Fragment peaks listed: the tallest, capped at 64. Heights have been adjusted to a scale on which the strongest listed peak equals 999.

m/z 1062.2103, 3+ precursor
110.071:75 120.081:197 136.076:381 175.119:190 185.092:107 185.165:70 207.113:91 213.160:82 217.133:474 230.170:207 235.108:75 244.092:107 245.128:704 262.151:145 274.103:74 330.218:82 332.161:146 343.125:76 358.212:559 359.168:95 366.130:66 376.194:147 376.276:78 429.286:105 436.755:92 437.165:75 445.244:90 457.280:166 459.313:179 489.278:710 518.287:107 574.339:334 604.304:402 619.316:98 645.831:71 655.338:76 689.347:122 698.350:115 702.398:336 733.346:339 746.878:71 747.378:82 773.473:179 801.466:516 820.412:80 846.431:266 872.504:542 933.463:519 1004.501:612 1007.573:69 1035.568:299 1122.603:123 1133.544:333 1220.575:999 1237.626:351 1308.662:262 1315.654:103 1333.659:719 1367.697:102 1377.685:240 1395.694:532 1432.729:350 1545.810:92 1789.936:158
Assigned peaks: y1 (175.119); y2 (262.151); y3 (376.194); y4 (489.278); y5 (604.304); y6 (733.346); y7 (846.431); y8 (933.463); y9 (1004.501); y10 (1133.544); y11 (1220.575); y12 (1333.659); y13 (1432.729); y14 (1545.810); y16 (1789.936); b2 (459.313); b3 (574.339); b4 (702.398); b5 (801.466); b6 (872.504); b6++ (436.755); b7 (1035.568); b7++ (518.287); b8 (1122.603); b9 (1237.626); b9++ (619.316); b10 (1308.662); b11 (1395.694); b11++ (698.350); b12++ (746.878); b13++ (820.412); y3-NH3 (359.168); y12-H2O (1315.654); b10-H2O++ (645.831); b11-H2O (1377.685); b11-H2O++ (689.347); a5 (773.473); a7 (1007.573); a11 (1367.697); SP internal (185.092); LV-CO internal (185.165); AY-CO internal (207.113); LV internal (213.160); PF-CO internal (217.133); AY internal (235.108); DQ internal (244.092); PF internal (245.128); SDA internal (274.103); SPF internal (332.161); PFL internal (358.212); YSD internal (366.130); AYSD internal (437.165); SPFL internal (445.244); PFLV internal (457.280); imm F (120.081); imm Y (136.076); cleaved tag (230.170); b12++ M+1 (747.378)
Candidate: TK(+229.16)DQVAYSDASPFLVLSEASLEDLNSR (confidence 0.99)
Modifications: a TMT 6/10/11-plex tag on K2 | Elemental formula: C136[13C]4H223N34[15N]O49 | Theoretical neutral mass: 3183.6138 Da | Precursor mass error: -1.5 ppm | Share of listed intensity explained: 97% | Neutral mass: 3183.609 Da

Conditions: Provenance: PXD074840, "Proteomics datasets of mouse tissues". In terms of species, the sample is from Mus musculus. Conditions of this sample: strain: C57BL/6N; sex: male and female mixed in TMT set. Proteins were proteolysed with trypsin. Spectra were recorded on Orbitrap Exploris 240 using HCD fragmentation.